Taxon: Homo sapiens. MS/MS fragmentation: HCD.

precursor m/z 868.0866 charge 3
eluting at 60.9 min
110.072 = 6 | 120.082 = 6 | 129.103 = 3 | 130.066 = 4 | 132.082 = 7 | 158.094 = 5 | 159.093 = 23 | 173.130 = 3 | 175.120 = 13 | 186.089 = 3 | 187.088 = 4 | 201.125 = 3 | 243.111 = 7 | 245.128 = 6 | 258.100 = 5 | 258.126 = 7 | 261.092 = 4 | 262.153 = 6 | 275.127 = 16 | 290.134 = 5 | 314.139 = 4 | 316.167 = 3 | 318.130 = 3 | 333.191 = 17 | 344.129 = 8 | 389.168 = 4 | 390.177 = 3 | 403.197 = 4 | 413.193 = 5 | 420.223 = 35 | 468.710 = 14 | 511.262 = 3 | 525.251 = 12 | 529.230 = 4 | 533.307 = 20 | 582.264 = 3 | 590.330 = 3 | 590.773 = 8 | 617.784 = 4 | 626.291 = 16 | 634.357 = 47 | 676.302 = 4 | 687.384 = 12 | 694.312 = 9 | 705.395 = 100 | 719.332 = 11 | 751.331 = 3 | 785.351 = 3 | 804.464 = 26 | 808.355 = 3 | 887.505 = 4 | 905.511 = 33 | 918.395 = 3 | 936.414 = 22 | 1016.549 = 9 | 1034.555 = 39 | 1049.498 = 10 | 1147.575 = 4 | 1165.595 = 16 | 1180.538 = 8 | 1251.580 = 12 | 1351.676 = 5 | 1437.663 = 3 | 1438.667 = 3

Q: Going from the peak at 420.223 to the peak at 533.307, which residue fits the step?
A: That is a gap of 113.084, so it matches leucine or isoleucine (L/I) (residue mass 113.084).

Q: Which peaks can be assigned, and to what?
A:
110.072 → Imm-H
120.082 → Imm-F
158.094 → y1-NH3
159.093 → Imm-W
173.130 → int. TV-CO
175.120 → y1
186.089 → int. GQ
201.125 → int. TV
243.111 → int. GGQ
245.128 → y2-NH3
258.126 → int. AW
261.092 → int. ME
262.153 → y2
275.127 → b2
290.134 → int. WM-CO
314.139 → b3-H2O
316.167 → y3-NH3
318.130 → int. WM
333.191 → y3
389.168 → int. MAW
390.177 → int. FGGQ
403.197 → y4-NH3
420.223 → y4
468.710 → b9^2
525.251 → b10^2
529.230 → b5-H2O
533.307 → y5
582.264 → b11-NH3^2
590.773 → b11^2
617.784 → b12-NH3^2
626.291 → b12^2
634.357 → y6
676.302 → b6-H2O
687.384 → y7-H2O
694.312 → b6
705.395 → y7
719.332 → b13^2
751.331 → b7
804.464 → y8
808.355 → b8
887.505 → y9-H2O
905.511 → y9
918.395 → b9-H2O
936.414 → b9
1016.549 → y10-H2O
1034.555 → y10
1049.498 → b10
1147.575 → y11-H2O
1165.595 → y11
1180.538 → b11
1251.580 → b12
1351.676 → y12
1437.663 → b13
1438.667 → b13 13C

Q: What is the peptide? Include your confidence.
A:
1. HHGNTFGGQIMAWMETVATISASR (prob. 99%)